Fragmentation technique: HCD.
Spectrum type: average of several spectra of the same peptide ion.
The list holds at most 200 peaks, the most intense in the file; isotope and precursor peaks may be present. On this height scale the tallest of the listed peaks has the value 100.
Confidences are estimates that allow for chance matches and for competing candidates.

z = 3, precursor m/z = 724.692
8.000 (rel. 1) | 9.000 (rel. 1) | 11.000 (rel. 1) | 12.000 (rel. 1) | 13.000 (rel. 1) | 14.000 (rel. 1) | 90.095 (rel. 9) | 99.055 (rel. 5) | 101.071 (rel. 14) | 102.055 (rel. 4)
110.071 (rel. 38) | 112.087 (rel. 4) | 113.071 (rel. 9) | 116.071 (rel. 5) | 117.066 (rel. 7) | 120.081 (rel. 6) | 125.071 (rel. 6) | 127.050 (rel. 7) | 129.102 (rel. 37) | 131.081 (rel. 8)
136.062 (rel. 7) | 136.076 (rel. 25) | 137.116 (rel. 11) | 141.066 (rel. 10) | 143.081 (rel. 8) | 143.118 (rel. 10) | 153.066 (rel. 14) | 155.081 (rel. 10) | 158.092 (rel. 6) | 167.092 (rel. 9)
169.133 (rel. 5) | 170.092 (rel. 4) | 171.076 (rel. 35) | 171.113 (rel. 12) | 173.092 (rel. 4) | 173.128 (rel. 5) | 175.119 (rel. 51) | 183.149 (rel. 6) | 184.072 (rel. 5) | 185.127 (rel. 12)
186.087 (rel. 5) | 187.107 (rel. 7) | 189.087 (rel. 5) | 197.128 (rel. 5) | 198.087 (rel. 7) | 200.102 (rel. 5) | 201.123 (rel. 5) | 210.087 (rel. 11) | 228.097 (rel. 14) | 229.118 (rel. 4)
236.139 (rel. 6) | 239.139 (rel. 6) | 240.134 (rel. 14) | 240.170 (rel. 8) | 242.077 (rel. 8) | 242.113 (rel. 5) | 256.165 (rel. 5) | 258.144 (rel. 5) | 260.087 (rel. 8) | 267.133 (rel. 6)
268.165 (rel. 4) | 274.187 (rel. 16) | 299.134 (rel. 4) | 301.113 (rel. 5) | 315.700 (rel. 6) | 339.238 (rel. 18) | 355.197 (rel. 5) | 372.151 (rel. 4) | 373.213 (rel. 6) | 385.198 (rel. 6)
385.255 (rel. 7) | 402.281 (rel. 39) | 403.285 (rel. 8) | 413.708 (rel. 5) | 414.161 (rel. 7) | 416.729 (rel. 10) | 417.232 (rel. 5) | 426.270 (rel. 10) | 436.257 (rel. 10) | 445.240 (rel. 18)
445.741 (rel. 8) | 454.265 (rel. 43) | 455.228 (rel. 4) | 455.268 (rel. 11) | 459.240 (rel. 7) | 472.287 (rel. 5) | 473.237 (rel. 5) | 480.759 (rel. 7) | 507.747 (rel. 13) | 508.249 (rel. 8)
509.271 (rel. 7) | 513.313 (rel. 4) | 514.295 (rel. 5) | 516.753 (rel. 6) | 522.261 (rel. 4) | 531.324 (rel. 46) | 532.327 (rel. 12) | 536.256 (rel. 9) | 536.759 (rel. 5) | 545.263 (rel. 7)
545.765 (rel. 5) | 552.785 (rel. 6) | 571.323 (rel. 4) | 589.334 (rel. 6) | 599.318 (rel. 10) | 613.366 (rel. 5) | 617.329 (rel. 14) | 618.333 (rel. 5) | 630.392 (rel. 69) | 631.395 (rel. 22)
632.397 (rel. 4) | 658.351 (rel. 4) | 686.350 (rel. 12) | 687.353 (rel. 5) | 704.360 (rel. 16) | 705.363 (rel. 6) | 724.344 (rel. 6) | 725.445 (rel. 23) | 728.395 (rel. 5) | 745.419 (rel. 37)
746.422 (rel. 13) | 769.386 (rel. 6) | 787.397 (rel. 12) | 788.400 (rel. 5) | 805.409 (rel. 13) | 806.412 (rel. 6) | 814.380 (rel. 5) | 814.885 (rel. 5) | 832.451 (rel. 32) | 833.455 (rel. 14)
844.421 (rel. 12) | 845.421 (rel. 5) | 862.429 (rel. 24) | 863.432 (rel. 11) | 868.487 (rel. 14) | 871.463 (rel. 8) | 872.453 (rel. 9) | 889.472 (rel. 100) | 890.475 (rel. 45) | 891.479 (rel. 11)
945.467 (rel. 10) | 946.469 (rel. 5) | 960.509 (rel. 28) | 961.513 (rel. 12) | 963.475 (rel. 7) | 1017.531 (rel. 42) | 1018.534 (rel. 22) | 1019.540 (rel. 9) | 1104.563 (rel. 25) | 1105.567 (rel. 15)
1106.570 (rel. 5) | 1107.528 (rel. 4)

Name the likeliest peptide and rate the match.
VAMLSYS[+57.0215]TGTSGAGSDVEKVR [firm, 99%]

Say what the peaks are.
889.472: y8+, 630.392: y5+, 175.119: y1+, 531.324: y4+, 890.475: y8+ isotope, 1017.531: y10+, 402.281: y3+, 745.419: y6+, 171.076: internal-TS-H2O, 832.451: y7+, 960.509: y9+, 1104.563: y11+, 136.076: Imm-Y, 631.395: y5+ isotope, 1018.534: y10+ isotope, 445.240: y8++, 274.187: y2+, 1105.567: y11+ isotope, 833.455: y7+ isotope, 240.134: internal-EK-H2O, 746.422: y6+ isotope, 961.513: y9+ isotope, 532.327: y4+ isotope, 171.113: b2+, 891.479: y8+ 2nd isotope, 143.118: a2+, 416.729: y7++, 872.453: y8-NH3+, 1019.540: y10+ 2nd isotope, 242.077: internal-GSD-H2O, 871.463: y8-H2O+, 403.285: y3+ isotope, 260.087: internal-GSD, 445.741: y8++ isotope, 480.759: y9++, 385.255: y3-NH3+, 509.271: y10++, 552.785: y11++, 315.700: y5++, 373.213: y6++, 158.092: y1-NH3+, 613.366: y5-NH3+, 514.295: y4-NH3+, 186.087: internal-GAG, 173.128: internal-LS-CO, 258.144: internal-EK, 1106.570: y11+ 2nd isotope, 201.123: internal-LS, 417.232: y7++ isotope, 189.087: internal-TS, 728.395: y6-NH3+, 102.055: Imm-E, 112.087: Imm-R-NH3, 632.397: y5+ 2nd isotope, 229.118: internal-VE, 513.313: y4-H2O+

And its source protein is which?
Phosphate acetyltransferase (pta, P0A9M8), residues 586 to 606.